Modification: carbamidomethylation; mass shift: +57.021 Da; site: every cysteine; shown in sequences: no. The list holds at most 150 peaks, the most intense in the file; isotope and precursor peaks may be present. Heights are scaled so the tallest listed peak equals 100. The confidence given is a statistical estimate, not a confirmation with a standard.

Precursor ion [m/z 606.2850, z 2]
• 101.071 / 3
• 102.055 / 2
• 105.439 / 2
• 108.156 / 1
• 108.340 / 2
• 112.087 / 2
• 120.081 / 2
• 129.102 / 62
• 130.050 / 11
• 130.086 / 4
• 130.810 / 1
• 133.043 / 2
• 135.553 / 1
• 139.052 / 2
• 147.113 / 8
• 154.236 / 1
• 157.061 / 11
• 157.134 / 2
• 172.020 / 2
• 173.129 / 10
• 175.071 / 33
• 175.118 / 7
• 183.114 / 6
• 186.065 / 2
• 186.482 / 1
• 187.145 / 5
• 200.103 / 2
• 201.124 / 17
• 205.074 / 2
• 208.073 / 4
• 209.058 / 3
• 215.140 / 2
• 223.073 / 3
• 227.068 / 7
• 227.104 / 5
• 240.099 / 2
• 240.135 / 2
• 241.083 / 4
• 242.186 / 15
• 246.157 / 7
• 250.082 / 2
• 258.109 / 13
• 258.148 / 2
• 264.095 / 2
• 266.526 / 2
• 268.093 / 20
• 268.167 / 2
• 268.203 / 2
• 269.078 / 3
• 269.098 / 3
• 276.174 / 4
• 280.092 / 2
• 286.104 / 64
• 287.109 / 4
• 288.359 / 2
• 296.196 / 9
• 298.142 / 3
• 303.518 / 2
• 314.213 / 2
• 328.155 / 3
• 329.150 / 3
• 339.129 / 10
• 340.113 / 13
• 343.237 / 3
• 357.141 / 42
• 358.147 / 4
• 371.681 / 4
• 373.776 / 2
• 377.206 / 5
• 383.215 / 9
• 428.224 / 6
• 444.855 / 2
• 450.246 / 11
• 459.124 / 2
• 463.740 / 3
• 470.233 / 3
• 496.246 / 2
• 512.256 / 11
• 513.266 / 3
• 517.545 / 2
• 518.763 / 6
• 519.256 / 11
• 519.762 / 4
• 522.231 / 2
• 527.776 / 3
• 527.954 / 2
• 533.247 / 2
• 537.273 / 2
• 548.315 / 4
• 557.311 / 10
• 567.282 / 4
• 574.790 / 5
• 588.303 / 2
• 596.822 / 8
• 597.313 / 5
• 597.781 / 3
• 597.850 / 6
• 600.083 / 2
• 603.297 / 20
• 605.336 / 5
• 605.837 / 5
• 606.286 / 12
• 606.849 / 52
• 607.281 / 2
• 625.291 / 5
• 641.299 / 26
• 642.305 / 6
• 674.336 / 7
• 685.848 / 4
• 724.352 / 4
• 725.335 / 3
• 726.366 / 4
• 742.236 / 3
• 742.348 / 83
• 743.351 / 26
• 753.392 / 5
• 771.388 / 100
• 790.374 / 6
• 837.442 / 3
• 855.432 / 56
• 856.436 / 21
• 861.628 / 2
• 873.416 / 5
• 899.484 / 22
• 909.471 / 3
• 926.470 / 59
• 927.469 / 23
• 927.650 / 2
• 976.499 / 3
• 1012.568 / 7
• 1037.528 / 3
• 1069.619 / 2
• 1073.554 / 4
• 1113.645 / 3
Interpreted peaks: y1 +R 175.118; y2 +A 246.157; y3 +H 383.215; y4 +E 512.256; y5 +E 641.299; y6 +T 742.348; y6++ 371.681; y7 +L 855.432; y7++ 428.224; y8 +A 926.470; y8++ 463.740; y9++ +Q 527.776; b2 +(ac)-DQ 286.104; b3 +A 357.141; b4 +L 470.233; y9-H2O++ 518.763; y9-NH3++ 519.256; b2-H2O 268.093; b2-NH3 269.078; b3-H2O 339.129; b3-NH3 340.113; a1 130.050; a2 258.109; a3 329.150; prec-NH3++ 597.781; prec++ 606.286; internal LT-CO 187.145; internal QA 200.103; internal LT 215.140; Q immonium 101.071; E immonium 102.055; R-NH3 immonium 112.087; b2 M+1 287.109; b3 M+1 358.147; y9-NH3++ M+1 519.762; y5 M+1 642.305; y6 M+1 743.351; y7 M+1 856.436; y8 M+1 927.469
Suggested sequence: (ac)-DQALTEEHAR, 99%
Molecular formula: C49H78N16O20
Theoretical neutral mass: 1210.5578 Da
Mass error: -2.0 ppm
Precursor neutral mass: 1210.555 Da
Order taken from the database: none

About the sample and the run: This sample is of Homo sapiens origin. Digested with trypsin. The peptide ions were fragmented by HCD.